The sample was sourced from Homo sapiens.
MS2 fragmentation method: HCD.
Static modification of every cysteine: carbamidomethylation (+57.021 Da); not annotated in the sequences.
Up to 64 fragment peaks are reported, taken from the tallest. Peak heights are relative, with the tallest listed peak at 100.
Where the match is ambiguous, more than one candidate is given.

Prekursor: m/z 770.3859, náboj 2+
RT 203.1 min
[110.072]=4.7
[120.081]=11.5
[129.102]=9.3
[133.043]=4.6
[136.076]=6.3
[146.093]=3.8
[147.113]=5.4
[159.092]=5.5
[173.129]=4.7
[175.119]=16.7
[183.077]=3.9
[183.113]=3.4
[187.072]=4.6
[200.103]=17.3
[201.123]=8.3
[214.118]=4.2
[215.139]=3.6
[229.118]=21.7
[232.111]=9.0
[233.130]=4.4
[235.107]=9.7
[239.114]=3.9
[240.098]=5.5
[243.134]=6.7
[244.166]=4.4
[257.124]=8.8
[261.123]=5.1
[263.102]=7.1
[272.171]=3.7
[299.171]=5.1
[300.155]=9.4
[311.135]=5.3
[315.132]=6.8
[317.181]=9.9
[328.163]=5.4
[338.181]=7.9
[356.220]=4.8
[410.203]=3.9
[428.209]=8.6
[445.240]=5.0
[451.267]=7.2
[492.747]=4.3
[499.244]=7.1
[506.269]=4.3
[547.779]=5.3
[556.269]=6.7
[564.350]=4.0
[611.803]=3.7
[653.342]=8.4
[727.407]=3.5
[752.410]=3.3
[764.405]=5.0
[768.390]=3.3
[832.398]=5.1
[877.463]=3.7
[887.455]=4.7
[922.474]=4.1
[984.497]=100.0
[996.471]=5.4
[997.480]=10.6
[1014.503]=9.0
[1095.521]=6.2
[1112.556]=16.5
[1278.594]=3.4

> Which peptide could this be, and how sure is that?
LDAQQPCYLLYR
Conf.: very strong

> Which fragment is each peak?
133.043 imm. C(cam)
136.076 imm. Y
175.119 y1
187.072 internal DA
200.103 internal AQ
201.123 a2
229.118 b2
257.124 internal QQ
300.155 b3
315.132 internal DAQ
328.163 internal AQQ
338.181 y2
410.203 b4-H2O
428.209 b4
451.267 y3
492.747 y7^2+
556.269 b5
564.350 y4
727.407 y5
984.497 y7
1095.521 y8-NH3
1112.556 y8

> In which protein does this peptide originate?
Twinfilin-2 (TWF2, Q6IBS0), residues 61 to 72.

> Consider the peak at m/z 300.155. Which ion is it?
The peak at m/z 300.155 is assigned to b3, which represents the first 3 residues (LDA), charge 1+.

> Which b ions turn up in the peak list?
b2, b3, b4 and b5.